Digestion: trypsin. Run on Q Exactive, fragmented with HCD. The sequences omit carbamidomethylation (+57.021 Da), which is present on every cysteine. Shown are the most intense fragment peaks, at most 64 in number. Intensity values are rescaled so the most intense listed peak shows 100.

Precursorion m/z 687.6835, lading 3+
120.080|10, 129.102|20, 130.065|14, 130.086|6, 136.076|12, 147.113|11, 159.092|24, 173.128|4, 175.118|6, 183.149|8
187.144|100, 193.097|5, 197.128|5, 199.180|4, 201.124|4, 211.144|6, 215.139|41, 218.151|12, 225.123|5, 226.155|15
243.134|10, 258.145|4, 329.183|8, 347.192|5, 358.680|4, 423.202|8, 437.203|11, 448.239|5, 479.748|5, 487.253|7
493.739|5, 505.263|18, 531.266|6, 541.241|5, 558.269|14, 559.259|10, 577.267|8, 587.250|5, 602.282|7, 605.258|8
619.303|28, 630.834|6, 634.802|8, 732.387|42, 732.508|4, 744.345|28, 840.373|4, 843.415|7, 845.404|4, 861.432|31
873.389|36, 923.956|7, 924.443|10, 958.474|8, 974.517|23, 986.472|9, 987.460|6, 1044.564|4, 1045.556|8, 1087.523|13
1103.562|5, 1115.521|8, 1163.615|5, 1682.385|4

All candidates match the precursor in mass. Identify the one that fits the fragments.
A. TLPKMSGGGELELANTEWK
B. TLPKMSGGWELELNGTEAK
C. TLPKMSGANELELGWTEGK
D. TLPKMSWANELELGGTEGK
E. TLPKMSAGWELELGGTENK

B: TLPKMSGGWELELNGTEAK.

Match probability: 99%
Fragment annotation:
187.144: a2
732.387: y7
215.139: b2
861.432: y8
619.303: y6
159.092: immonium W
974.517: y9
129.102: y1-H2O
505.263: y5
226.155: internal PK
558.269: internal PKMSGG
1087.523: b10
218.151: y2
147.113: y1
243.134: internal EL
183.149: internal LP-CO
958.474: b9
329.183: y3-H2O
602.282: y6-NH3
487.253: y5-H2O
843.415: y8-H2O
923.956: y17²⁺
211.144: internal LP
130.086: y1-NH3
347.192: y3
448.239: y4
479.748: b9²⁺
1103.562: y10
225.123: internal EL-H2O
197.128: b2-H2O
201.124: y2-NH3